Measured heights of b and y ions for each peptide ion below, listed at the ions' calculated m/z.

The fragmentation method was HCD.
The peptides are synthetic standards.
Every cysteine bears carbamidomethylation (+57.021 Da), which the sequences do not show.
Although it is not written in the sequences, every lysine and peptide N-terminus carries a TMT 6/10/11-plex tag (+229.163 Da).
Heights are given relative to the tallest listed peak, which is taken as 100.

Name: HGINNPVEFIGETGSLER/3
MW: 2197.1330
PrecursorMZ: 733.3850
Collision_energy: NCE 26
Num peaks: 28
175.12 3 y1
304.16 2 y2
367.23 3 b1
383.21 52 b5²⁺
417.25 3 y3
431.74 43 b6²⁺
481.27 27 b7²⁺
504.28 3 y4
545.80 100 b8²⁺
554.79 1 y10²⁺
561.30 14 y5
619.33 46 b9²⁺
651.38 6 b4
662.35 19 y6
675.87 6 b10²⁺
704.38 5 b11²⁺
717.37 4 y13²⁺
765.42 29 b5
768.90 4 b12²⁺
791.39 11 y7
819.43 2 b13²⁺
831.41 2 y15²⁺
848.41 76 y8
961.49 19 y9
1090.58 6 b8
1108.56 14 y10
1237.61 17 y11
1336.67 1 y12

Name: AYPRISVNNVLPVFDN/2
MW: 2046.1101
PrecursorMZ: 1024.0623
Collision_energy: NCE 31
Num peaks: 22
133.06 5 y1
248.09 5 y2
301.21 7 b1
395.16 17 y3
464.27 7 b2
494.22 2 y4
565.83 2 b8²⁺
591.28 57 y5
622.85 16 b9²⁺
672.39 47 b10²⁺
704.36 10 y6
717.42 1 b4
728.93 100 b11²⁺
777.45 14 b12²⁺
826.99 36 b13²⁺
900.52 10 b14²⁺
958.04 28 b15²⁺
1130.65 1 b8
1244.69 2 b9
1343.76 7 b10
1456.85 23 b11
1583.85 1 y14

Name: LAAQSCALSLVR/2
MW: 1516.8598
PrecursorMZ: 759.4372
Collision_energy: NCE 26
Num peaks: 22
175.12 57 y1
274.19 6 y2
343.25 90 b1
387.27 6 y3
414.29 52 b2
474.30 11 y4
485.33 31 b3
587.39 4 y5
613.39 32 b4
658.42 8 y6
700.42 11 b5
818.46 13 y7
860.45 8 b6
905.49 33 y8
931.49 19 b7
1033.55 30 y9
1044.57 21 b8
1104.58 49 y10
1131.60 15 b9
1175.62 100 y11
1244.69 14 b10
1343.76 32 b11